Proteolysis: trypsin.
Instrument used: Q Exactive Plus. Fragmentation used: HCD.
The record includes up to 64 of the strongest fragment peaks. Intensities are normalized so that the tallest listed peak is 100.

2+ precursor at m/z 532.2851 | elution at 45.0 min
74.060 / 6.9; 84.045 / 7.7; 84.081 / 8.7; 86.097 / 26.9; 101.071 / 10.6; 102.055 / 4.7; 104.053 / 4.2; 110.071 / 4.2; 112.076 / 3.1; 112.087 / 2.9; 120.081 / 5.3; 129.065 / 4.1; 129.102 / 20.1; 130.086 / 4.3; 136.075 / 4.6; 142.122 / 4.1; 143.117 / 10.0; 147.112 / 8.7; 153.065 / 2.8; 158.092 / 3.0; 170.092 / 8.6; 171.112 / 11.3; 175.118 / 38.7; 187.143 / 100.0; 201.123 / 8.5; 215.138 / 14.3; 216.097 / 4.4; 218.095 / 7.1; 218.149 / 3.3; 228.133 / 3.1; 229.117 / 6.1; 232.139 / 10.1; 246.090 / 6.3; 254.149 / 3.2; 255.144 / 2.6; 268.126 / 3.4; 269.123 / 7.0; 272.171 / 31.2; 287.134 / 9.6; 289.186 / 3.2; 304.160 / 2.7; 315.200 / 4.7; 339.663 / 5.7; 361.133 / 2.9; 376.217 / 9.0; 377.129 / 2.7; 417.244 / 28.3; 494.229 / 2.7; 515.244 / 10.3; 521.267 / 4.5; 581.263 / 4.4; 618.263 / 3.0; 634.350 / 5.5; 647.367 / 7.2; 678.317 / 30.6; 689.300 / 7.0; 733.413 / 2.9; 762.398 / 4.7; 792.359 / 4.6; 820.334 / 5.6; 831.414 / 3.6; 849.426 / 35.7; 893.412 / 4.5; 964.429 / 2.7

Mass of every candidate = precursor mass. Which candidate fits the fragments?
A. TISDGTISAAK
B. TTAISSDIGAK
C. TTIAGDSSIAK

It's A: TISDGTISAAK.

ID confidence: high, 99%
Annotated peaks:
* 147.112 = y1
* 218.149 = y2
* 289.186 = y3
* 376.217 = y4
* 647.367 = y7
* 762.398 = y8
* 849.426 = y9
* 215.138 = b2
* 129.102 = y1-H2O
* 130.086 = y1-NH3
* 201.123 = y2-NH3
* 831.414 = y9-H2O
* 74.060 = a1
* 187.143 = a2
* 361.133 = SDGT internal
* 84.081 = K-NH3 immonium
* 86.097 = L/I immonium
Looks chimeric with: NMMAAC(+57.02)DPR/2 at m/z 533.22, with y1 175.118, b2 246.090, y2 272.171, b3 377.129, y5 618.263, y6 689.300, y7 820.334